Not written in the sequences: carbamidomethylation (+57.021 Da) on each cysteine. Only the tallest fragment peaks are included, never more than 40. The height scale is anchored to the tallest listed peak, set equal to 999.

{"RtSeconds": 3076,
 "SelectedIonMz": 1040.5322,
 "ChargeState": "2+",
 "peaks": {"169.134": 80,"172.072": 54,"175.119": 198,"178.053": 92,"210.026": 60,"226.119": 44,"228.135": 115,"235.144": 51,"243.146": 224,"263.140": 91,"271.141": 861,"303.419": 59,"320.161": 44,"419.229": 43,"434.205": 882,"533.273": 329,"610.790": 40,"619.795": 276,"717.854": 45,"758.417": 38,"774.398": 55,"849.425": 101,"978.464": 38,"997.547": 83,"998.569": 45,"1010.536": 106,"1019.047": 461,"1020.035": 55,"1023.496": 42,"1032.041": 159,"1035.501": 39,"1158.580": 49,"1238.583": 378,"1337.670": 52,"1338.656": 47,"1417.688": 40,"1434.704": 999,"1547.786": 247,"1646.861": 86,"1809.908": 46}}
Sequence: [+43.0058]-AGVYVLPVPYEHTSSYVR
P(correct): 0.85
Other possibilities: another sequence or form (confidence 0.15)
Formula: C96H142N24O28 | Theoretical neutral mass: 2079.0425 Da | Error: +3.5 ppm | Species: Candidatus Nitrospira | Measured neutral mass: 2079.050 Da | Stretches of unproven order: A1-G2, P7-V8, P9-Y10, H12-V17
Labelled peaks:
1434.704,y12
434.205,b4
271.141,b3
1238.583,y10
533.273,b5
619.795,y10++
1547.786,y13
243.146,a3
175.119,y1
849.425,y7
263.140,internal VY
1646.861,y14
774.398,y13++
172.072,b2
235.144,internal VY-CO
1809.908,y15
717.854,y12++
320.161,internal GVY
419.229,internal GVYV
610.790,y10-H2O++
1417.688,y12-NH3
978.464,y8

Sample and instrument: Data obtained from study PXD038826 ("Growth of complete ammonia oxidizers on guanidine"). Sample: Candidatus Nitrospira inopinata. Digestion was done with trypsin. Precursors were fragmented using HCD; instrument: Q Exactive HF.